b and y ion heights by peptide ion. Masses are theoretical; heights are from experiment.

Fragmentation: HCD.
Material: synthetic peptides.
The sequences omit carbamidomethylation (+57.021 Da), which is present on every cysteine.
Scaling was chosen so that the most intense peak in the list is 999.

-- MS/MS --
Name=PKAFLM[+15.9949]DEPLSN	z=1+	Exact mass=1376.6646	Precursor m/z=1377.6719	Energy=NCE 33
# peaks
1. 430.230 = 999 y4
2. 948.450 = 746 b8
3. 557.345 = 657 b5
4. 226.155 = 580 b2
5. 819.407 = 414 b7
6. 297.192 = 354 b3
7. 444.261 = 333 b4
8. 704.380 = 295 b6
9. 1158.586 = 191 b10
10. 1245.618 = 147 b11
11. 220.093 = 105 y2

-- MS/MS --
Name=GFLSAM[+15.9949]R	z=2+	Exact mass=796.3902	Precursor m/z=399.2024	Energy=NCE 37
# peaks
1. 480.223 = 999 y4
2. 175.119 = 719 y1
3. 205.097 = 563 b2
4. 593.308 = 340 y5
5. 393.191 = 261 y3
6. 322.154 = 71 y2
7. 297.157 = 13 y5^2

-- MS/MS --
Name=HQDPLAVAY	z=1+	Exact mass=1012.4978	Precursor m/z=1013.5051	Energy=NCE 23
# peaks
1. 761.394 = 999 b7
2. 832.431 = 728 b8
3. 662.326 = 380 b6
4. 633.361 = 357 y6
5. 381.152 = 258 b3
6. 591.289 = 143 b5
7. 266.125 = 120 b2
8. 748.388 = 105 y7
9. 876.446 = 84 y8

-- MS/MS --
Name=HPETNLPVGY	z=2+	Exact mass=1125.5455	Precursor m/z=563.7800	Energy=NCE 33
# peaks
1. 692.336 = 999 b6
2. 182.081 = 466 y1
3. 239.103 = 407 y2
4. 579.252 = 302 b5
5. 235.119 = 273 b2
6. 435.224 = 218 y4
7. 888.457 = 180 b8
8. 945.479 = 102 b9
9. 346.672 = 59 b6^2
10. 395.198 = 53 b7^2
11. 789.389 = 35 b7
12. 338.171 = 30 y3
13. 473.243 = 21 b9^2
14. 465.209 = 19 b4
15. 290.130 = 18 b5^2
16. 548.308 = 16 y5
17. 364.162 = 14 b3

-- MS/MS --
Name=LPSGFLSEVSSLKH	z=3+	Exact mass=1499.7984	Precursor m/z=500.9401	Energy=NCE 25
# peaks
1. 694.364 = 999 y13^2
2. 645.838 = 870 y12^2
3. 571.320 = 403 y5
4. 156.077 = 198 y1
5. 211.144 = 177 b2
6. 831.425 = 173 b8
7. 335.698 = 153 y6^2
8. 602.322 = 153 y11^2
9. 286.164 = 126 y5^2
10. 670.388 = 119 y6
11. 484.288 = 119 y4
12. 502.266 = 100 b5
13. 500.277 = 96 y9^2
14. 886.463 = 77 y8
15. 443.735 = 75 y8^2
16. 615.350 = 69 b6
17. 573.811 = 53 y10^2
18. 284.172 = 39 y2
19. 400.219 = 37 y7^2
20. 799.431 = 35 y7
21. 397.256 = 32 y3
22. 702.382 = 32 b7
23. 930.493 = 29 b9
24. 298.176 = 25 b3
25. 999.547 = 23 y9
26. 242.648 = 18 y4^2
27. 1104.557 = 14 b11
28. 355.198 = 8 b4
29. 1217.641 = 7 b12

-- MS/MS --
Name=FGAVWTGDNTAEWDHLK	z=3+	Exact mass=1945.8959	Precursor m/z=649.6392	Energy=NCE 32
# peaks
1. 276.134 = 999 b3
2. 205.097 = 896 b2
3. 827.405 = 411 y6
4. 898.442 = 409 y7
5. 698.362 = 300 y5
6. 786.857 = 292 y13^2
7. 1285.581 = 284 y11
8. 693.818 = 258 y12^2
9. 397.256 = 211 y3
10. 1386.628 = 186 y12
11. 512.283 = 168 y4
12. 643.294 = 159 y11^2
13. 999.489 = 159 y8
14. 375.203 = 123 b4
15. 147.113 = 116 y1
16. 1113.532 = 111 y9
17. 260.197 = 96 y2
18. 900.421 = 76 y16^2
19. 836.392 = 76 y14^2
20. 1228.559 = 52 y10
21. 561.282 = 50 b5
22. 662.330 = 35 b6
23. 557.270 = 16 y9^2
24. 500.248 = 16 y8^2
25. 614.783 = 14 y10^2
26. 1572.708 = 14 y13

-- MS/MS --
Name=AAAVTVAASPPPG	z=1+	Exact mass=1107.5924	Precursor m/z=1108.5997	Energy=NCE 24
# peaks
1. 367.198 = 999 y4
2. 742.409 = 114 b9
3. 454.230 = 64 y5
4. 270.145 = 44 y3
5. 655.377 = 40 b8
6. 584.340 = 38 b7
7. 513.303 = 32 b6
8. 839.462 = 20 b10
9. 596.304 = 13 y7
10. 173.092 = 12 y2
11. 414.235 = 10 b5
12. 313.187 = 6 b4
13. 936.515 = 5 b11
14. 525.267 = 5 y6
15. 695.372 = 4 y8
16. 796.420 = 3 y9
17. 1033.568 = 1 b12
18. 214.119 = 1 b3

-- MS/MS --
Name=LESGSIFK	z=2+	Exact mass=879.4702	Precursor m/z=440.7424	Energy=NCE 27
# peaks
1. 638.351 = 999 y6
2. 767.393 = 397 y7
3. 243.134 = 311 b2
4. 294.181 = 151 y2
5. 551.319 = 59 y5
6. 147.113 = 38 y1
7. 407.265 = 24 y3
8. 494.297 = 21 y4
9. 330.166 = 10 b3
10. 319.679 = 5 y6^2